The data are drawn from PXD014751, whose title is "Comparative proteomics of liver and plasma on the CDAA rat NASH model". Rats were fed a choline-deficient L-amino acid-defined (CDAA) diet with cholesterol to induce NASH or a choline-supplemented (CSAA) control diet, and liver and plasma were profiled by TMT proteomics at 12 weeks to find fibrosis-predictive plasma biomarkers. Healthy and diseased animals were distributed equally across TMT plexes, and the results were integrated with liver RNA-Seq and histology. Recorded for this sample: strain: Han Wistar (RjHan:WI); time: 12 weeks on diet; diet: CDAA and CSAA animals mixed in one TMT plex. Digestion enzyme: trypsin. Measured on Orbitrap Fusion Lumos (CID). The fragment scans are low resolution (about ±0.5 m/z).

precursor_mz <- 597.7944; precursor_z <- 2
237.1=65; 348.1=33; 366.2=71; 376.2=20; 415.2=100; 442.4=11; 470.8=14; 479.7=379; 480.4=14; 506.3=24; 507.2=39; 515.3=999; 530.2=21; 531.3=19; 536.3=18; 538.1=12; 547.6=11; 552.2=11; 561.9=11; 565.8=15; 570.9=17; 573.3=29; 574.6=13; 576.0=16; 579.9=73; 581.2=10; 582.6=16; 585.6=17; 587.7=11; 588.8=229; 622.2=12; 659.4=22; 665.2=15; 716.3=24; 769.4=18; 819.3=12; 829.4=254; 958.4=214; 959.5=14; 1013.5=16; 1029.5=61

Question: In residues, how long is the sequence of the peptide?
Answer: It has 9 residues.

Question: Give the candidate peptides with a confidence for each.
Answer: [TMT6plex]-DGQEGIEAF - 99%

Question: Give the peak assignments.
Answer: 237.1 y2, 348.1 y3-H2O, 366.2 y3, 530.2 b3, 588.8 precursor-H2O^2, 659.4 b4, 716.3 b5, 829.4 b6, 958.4 b7, 959.5 b7+i, 1029.5 b8

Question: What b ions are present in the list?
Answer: b3, b4, b5, b6, b7 and b8.